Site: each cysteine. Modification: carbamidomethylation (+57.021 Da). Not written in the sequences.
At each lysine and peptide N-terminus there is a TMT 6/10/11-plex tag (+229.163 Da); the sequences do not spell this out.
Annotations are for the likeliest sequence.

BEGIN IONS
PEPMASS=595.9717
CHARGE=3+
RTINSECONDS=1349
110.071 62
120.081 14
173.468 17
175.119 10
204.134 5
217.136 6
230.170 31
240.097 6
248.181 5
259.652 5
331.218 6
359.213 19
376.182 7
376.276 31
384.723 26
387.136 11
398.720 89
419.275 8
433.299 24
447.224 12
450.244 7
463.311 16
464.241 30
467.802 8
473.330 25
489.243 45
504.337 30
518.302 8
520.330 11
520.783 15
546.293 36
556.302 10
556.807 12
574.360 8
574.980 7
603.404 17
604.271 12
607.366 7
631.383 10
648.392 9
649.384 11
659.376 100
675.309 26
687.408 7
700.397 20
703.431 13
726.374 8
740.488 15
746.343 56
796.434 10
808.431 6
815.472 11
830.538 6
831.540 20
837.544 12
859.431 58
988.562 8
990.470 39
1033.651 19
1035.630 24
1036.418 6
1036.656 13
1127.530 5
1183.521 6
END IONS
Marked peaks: 175.119: y1, 489.243: y5, 604.271: y6, 675.309: y7, 746.343: y8, 859.431: y9, 990.470: y10, 1127.530: y11, 447.224: b2, 546.293: b3, 659.376: b4, 796.434: b5, 398.720: b5^2+, 464.241: b6^2+, 520.783: b7^2+, 556.302: b8^2+, 518.302: a3, 631.383: a4, 110.071: Imm-H, 230.170: intact tag, 556.807: b8^2+ isotope
Hits: {"GCVLHMLAADGGAER": "very strong"}
Modifications: only the fixed ones | Molecular formula: C71[13C]4H125N22[15N]O23S2 | Calculated monoisotopic mass: 1784.8865 Da | Precursor mass error: +3.8 ppm | Explained intensity: 56% | Bond coverage: 10 of 14 | Species: Chlamydomonas reinhardtii | Residues the ladder does not order: G1-C2, G11-E14

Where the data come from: The sample was taken from Chlamydomonas reinhardtii. The enzyme used for digestion was trypsin. MS instrument: Orbitrap Fusion | fragmentation: HCD.